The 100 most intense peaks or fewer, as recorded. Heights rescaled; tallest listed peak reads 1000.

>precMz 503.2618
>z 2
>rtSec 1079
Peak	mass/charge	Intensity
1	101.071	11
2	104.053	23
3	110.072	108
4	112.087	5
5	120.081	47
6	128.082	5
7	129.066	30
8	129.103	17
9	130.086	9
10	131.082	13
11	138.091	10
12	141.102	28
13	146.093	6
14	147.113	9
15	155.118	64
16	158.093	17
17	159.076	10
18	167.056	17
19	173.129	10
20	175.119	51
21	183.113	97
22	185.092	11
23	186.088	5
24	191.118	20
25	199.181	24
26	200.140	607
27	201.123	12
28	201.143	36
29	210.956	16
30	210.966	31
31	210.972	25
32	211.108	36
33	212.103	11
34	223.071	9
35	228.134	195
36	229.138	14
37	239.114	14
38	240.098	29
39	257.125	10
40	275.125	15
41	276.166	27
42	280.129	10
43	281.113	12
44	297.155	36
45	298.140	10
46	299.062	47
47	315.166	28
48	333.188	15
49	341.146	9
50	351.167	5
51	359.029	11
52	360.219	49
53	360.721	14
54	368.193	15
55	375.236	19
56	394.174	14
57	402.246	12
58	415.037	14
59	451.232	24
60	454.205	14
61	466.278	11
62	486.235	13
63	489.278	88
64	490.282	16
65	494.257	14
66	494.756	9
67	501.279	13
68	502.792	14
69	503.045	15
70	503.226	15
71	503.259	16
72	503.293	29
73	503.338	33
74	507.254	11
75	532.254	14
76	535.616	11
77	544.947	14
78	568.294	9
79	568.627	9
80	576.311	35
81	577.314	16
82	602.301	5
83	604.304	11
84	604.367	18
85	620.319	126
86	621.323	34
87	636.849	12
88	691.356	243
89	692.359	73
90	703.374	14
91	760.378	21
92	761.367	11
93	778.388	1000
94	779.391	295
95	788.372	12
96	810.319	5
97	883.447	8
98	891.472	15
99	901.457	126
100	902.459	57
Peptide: NLSAMNVTR - high, 99%
Modifications: none; Chemical formula: C40H72N14O14S; Intensity explained: 70%; Cleavages seen: 8 of 8; From protein: Structure-specific endonuclease subunit SLX4 (SLX4, Q8IY92); Protein's organism: Homo sapiens; Residues whose order the peaks leave open: none
Assigned peaks:
m/z 104.053: M immonium
m/z 112.087: R-NH3 immonium
m/z 131.082: SA-CO internal
m/z 158.093: y1-NH3
m/z 159.076: SA internal
m/z 173.129: LS-CO internal
m/z 175.119: y1
m/z 183.113: LS-H2O internal
m/z 200.140: a2
m/z 201.123: LS internal
m/z 201.143: a2 M+1
m/z 211.108: b2-NH3
m/z 228.134: b2
m/z 229.138: b2 M+1
m/z 276.166: y2
m/z 297.155: b3-H2O
m/z 298.140: b3-NH3
m/z 315.166: b3
m/z 368.193: b4-H2O
m/z 375.236: y3
m/z 489.278: y4
m/z 490.282: y4 M+1
m/z 494.257: p-H2O 2+
m/z 494.756: p-H2O 2+ M+1
m/z 503.259: p 2+
m/z 620.319: y5
m/z 621.323: y5 M+1
m/z 691.356: y6
m/z 692.359: y6 M+1
m/z 760.378: y7-H2O
m/z 761.367: y7-NH3
m/z 778.388: y7
m/z 779.391: y7 M+1
m/z 891.472: y8

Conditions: Material from Homo sapiens was analysed. Experimental condition: strain: U2OS; material: cells; method: Q Exactive HF; fraction: F5. enzyme=trypsin. Dissociation method: HCD.